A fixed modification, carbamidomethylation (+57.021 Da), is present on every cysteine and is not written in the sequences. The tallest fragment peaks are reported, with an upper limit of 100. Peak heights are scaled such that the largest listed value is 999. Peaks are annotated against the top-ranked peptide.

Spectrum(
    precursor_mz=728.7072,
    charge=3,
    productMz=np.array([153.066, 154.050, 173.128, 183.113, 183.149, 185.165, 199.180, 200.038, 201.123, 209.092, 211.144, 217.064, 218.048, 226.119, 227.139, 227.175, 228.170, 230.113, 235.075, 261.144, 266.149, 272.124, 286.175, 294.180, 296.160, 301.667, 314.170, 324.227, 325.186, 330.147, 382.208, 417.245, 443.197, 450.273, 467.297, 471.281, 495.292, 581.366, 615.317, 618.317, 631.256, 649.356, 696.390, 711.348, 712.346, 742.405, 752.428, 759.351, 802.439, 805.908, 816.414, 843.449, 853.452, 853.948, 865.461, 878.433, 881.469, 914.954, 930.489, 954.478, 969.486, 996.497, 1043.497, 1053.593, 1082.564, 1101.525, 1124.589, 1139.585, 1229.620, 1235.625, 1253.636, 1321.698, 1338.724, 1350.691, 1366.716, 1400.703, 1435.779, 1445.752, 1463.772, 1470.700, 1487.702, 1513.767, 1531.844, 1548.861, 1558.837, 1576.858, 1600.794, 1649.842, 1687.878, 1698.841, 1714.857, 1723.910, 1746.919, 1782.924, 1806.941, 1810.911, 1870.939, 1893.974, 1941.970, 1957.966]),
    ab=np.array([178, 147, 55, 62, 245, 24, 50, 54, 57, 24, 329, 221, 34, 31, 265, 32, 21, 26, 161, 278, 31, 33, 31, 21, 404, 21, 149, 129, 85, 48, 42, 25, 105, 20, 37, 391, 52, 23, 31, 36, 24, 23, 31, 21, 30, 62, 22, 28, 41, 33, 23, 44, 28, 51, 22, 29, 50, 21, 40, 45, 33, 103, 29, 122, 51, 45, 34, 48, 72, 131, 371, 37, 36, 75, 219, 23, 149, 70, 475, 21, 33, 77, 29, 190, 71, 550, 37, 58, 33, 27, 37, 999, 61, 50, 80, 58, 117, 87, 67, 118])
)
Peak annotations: y2 +IE = 261.144, y4 +PL = 471.281, y7 +DKE = 843.449, y9 +EE = 1101.525, y10 +K = 1229.620, y10^2 = 615.317, y13 +NGL = 1513.767, y15 +PL = 1723.910, y16 +M(ox) = 1870.939, y17 +S = 1957.966, b2 +(ac)-AL = 227.139, b3 +S = 314.170, b16 = 1810.911, y8-H2O = 954.478, y15-H2O^2 = 853.452, y15-NH3^2 = 853.948, y16-CH4SO = 1806.941, y17-CH4SO = 1893.974, b3-H2O = 296.160, b4-H2O = 443.197, b15-CH4SO = 1649.842, a3 = 286.175, internal PLI = 324.227, internal PLN = 325.186, internal PLNG = 382.208, internal PLNGL = 495.292
Likeliest peptide: (ac)-ALSM(ox)PLNGLKEEDKEPLIE
Est. probability: 99%
Runners-up: -
Mods: acetylation on the N-terminus and oxidation on M4; Error: -1.5 ppm; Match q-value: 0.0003; Protein: Chloride intracellular channel protein 4 (CLIC4, Q9Y696); Location: 2-20; Taxon: Homo sapiens; Order not fixed by the main ion series: A1-L2, P5-L6, N7-L9, D13-E15, I18-E19

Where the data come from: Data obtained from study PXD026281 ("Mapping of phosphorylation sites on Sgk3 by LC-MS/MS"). The sample analysed here came from Homo sapiens. Conditions of this sample: strain: HEK 293T cells (expression host); material: purified recombinant Sgk3 protein; extract: GluC digest. Proteins were proteolysed with Glu-C. The experiment used Q Exactive as its mass spectrometer. Fragment m/z values are singly charged equivalents where a charge could be assigned, and as recorded otherwise.